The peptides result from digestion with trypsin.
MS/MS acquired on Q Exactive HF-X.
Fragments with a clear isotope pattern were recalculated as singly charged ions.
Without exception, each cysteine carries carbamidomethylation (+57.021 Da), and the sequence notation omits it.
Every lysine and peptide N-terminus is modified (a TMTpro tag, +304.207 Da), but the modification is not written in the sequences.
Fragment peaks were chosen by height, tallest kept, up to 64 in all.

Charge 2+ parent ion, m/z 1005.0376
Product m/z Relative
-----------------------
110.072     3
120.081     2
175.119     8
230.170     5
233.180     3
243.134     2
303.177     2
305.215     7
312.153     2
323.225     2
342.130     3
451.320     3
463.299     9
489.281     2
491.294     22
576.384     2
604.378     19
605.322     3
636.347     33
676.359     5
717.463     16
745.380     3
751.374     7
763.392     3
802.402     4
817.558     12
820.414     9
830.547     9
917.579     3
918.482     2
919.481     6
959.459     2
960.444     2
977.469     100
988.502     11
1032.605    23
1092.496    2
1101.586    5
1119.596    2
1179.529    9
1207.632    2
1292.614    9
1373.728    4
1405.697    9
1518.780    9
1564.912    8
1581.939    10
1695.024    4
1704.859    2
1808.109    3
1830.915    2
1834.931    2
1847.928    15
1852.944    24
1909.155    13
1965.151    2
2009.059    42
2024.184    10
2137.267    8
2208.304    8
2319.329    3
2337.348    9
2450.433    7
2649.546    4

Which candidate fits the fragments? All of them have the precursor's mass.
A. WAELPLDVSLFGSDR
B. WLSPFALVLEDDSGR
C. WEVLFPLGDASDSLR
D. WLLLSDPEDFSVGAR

Candidate D: WLLLSDPEDFSVGAR. Matching b and y ions: 4 for A, 6 for B, 4 for C and 18 for D.

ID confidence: 99%
Assigned peaks: 120.081 F immonium; 175.119 y1; 303.177 y3; 305.215 cleaved tag; 342.130 DPE internal; 463.299 a1; 489.281 y5; 491.294 b1; 576.384 a2; 604.378 b2; 636.347 y6; 717.463 b3; 751.374 y7; 830.547 b4; 917.579 b5; 959.459 y9-H2O; 960.444 y9-NH3; 977.469 y9; 1032.605 b6; 1092.496 y10; 1179.529 y11; 1292.614 y12; 1373.728 b9; 1405.697 y13; 1518.780 y14; 2009.059 precursor